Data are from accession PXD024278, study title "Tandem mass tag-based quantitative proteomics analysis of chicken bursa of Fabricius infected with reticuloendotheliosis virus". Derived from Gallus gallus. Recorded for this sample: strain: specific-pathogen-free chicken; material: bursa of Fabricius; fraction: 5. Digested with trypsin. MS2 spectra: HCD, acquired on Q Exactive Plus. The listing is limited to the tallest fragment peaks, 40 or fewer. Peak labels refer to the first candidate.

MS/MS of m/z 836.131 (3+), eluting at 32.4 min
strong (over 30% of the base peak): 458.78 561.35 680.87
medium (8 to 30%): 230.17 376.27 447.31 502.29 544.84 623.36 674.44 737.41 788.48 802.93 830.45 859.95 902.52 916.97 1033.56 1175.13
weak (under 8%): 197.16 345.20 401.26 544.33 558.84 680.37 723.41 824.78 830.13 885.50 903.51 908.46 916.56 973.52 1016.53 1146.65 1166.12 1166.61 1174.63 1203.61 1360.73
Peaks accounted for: cleaved tag (230.17), b1 (345.20), y1 (376.27), b3(2+) (401.26), y2 (447.31), b4(2+) (458.78), b5(2+) (502.29), y3-NH3 (544.33), b6(2+) (558.84), y3 (561.35), b7(2+) (623.36), y4 (674.44), b8(2+) (680.87), b9(2+) (737.41), y5 (788.48), b10(2+) (802.93), prec-H2O(3+) (830.13), prec-NH3(3+) (830.45), b11(2+) (859.95), y6-NH3 (885.50), y6 (902.52), b12-NH3(2+) (908.46), b12(2+) (916.97), b13(2+) (973.52), y7-NH3 (1016.53), y7 (1033.56), y8 (1146.65), b8 (1360.73)
Candidates:
1) [TMT6plex]-DVK[TMT6plex]DSIEDIMNNLNAK[TMT6plex], near certain
Elemental formula: C99[13C]12H187N24[15N]3O35S
Bond coverage: 14 of 15
Neutral mass: 2505.371 Da